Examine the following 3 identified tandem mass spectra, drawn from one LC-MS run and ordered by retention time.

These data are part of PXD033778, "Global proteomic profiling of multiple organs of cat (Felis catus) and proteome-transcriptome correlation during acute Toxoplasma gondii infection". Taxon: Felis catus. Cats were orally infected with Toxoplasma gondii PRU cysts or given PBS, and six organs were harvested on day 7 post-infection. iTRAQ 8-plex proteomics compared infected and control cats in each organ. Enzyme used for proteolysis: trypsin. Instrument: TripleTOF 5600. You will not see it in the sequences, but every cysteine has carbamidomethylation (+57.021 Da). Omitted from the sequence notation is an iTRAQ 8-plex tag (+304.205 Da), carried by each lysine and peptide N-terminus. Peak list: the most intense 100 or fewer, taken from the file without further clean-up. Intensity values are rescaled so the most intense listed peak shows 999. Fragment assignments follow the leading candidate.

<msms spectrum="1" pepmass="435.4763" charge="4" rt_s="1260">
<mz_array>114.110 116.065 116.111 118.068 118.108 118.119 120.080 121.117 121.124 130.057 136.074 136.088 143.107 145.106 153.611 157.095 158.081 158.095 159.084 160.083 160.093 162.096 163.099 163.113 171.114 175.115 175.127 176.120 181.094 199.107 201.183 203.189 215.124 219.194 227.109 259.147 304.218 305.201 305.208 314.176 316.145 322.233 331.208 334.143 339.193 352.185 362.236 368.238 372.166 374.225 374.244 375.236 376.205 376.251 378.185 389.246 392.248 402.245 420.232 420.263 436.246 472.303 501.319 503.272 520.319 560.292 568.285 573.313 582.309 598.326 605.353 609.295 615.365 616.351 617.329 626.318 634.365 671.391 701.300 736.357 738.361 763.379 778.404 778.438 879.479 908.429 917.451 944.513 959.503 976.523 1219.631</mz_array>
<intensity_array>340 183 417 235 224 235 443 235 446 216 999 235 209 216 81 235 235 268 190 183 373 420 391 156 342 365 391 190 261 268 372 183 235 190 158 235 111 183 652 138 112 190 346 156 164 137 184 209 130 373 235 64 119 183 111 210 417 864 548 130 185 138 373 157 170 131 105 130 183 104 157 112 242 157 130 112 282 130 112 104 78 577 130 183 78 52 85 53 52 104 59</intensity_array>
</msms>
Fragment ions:
ion	m/z
y3 +VGR	331.208
y4 +A	402.245
y5 +V	501.319
y6 +N	615.365
y7 +Y	778.438
y8 +T	879.479
y9 +P	976.523
y12 +GGE	1219.631
b1 +S	392.248
b5	763.379
y1-NH3	158.095
y3-NH3	314.176
y6-NH3	598.326
y9-NH3	959.503
b2-NH3	503.272
b3-NH3	560.292
b4-H2O	616.351
b4-NH3	617.329
imm(Y)	136.074
tag reporter	114.110
tag reporter	116.111
tag reporter	118.108
tag reporter	118.119
tag reporter	121.117
Call: SQGGEPTYNVAVGR
How sure: 99%

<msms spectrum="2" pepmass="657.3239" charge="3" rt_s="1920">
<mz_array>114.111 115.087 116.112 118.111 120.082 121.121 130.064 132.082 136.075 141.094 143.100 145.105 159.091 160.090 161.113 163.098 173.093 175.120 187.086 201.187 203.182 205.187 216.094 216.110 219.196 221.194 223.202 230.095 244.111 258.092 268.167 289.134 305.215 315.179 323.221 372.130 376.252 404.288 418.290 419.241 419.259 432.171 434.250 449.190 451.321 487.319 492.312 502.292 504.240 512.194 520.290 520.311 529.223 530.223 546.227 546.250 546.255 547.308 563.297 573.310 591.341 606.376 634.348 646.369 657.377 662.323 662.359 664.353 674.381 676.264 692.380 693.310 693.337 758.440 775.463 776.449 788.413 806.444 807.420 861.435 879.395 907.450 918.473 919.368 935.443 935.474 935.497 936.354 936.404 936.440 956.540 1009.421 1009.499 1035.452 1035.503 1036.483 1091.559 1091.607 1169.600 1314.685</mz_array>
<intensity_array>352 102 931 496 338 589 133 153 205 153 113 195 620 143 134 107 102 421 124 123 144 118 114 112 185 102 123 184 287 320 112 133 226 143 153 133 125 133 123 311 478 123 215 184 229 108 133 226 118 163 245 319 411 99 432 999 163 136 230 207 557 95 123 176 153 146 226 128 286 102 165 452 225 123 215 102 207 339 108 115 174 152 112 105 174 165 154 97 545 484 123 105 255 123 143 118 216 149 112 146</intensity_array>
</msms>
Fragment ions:
ion	m/z
y1 +R	175.120
y3 +CN	449.190
y4 +P	546.250
y5 +F	693.310
y6 +W	879.395
y7 +G	936.404
y8 +V	1035.503
b1 +N	419.259
b2 +T	520.311
b3 +A	591.341
b4 +T	692.380
b5 +N	806.444
b6 +E	935.474
b8 +VG	1091.559
y3-NH3	432.171
y4-NH3	529.223
b2-H2O	502.292
b4-H2O	674.381
b5-H2O	788.413
a2	492.312
imm(W)	159.091
cleaved tag	305.215
tag reporter	114.111
tag reporter	116.112
tag reporter	118.111
tag reporter	121.121
y4-NH3 isotope	530.223
Call: NTATNEVGWFPCNR
How sure: 99%

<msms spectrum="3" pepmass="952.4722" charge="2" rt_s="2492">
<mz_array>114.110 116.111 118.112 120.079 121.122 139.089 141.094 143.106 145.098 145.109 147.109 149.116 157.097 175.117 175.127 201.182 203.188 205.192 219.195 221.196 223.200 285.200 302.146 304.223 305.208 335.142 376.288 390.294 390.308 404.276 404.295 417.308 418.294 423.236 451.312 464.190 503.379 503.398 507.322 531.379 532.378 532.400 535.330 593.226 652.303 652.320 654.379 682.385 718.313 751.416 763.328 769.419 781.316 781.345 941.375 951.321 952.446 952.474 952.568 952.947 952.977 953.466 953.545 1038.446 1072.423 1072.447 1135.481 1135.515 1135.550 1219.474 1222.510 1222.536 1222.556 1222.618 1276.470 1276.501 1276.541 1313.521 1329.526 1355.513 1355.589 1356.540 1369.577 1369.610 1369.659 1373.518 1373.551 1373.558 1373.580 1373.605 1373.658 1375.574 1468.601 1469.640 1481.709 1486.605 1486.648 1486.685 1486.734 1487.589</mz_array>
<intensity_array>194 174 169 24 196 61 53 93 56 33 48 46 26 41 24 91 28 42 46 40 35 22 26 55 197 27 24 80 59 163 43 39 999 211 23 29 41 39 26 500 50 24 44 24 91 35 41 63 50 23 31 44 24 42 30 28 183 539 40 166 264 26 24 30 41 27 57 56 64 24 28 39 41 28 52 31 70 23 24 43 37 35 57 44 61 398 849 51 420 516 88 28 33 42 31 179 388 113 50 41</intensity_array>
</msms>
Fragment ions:
ion	m/z
y1 +R	175.117
y3 +EC	464.190
y4 +E	593.226
y9	1135.515
y10 +S	1222.556
y11 +F	1369.610
b1 +V	404.276
b3 +MF	682.385
b4 +S	769.419
b4-H2O	751.416
a1	376.288
a2	507.322
cleaved tag	305.208
tag reporter	114.110
tag reporter	116.111
tag reporter	118.112
tag reporter	121.122
Call: VMFSPFGQIEECR
How sure: 90%